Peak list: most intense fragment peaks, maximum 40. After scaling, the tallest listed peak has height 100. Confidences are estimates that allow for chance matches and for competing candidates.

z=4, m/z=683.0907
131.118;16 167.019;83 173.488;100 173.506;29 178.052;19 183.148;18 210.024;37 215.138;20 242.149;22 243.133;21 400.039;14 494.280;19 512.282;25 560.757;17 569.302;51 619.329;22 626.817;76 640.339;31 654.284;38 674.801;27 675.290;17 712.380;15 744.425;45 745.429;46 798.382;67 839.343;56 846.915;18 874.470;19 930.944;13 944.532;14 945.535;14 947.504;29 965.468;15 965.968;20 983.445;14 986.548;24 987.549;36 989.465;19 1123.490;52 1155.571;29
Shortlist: {"(-17.03)-QRQEEPPPGPQRPDPPASAAAGPGNPK": "90%"}
Modifications: cyclisation to pyroglutamate on the N-terminus | Formula: C117H181N37O39 | Precursor error: +0.7 ppm | Backbone bonds with an ion: 7 of 26 | Protein match: Telomerase RNA component interacting RNase (Trir, Q9D735) | Location: 75-101 | Protein's organism: Mus musculus | Neutral mass: 2728.334 Da | Order not shown by the fragments: Q1-E5, P6-D14, P16-A17, S18-A20, P23-K27
Explained peaks: {"798.38": "b14++", "569.30": "y6", "654.28": "b5", "640.34": "y7", "512.28": "y5", "965.97": "b18-NH3++", "846.92": "b15++", "965.47": "b18-H2O++", "930.94": "b17++"}

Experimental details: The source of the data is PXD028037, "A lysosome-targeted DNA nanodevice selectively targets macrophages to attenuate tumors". Taxon: Mus musculus. The enzyme used for digestion was trypsin. Instrument: Orbitrap Fusion Lumos; fragmentation: HCD.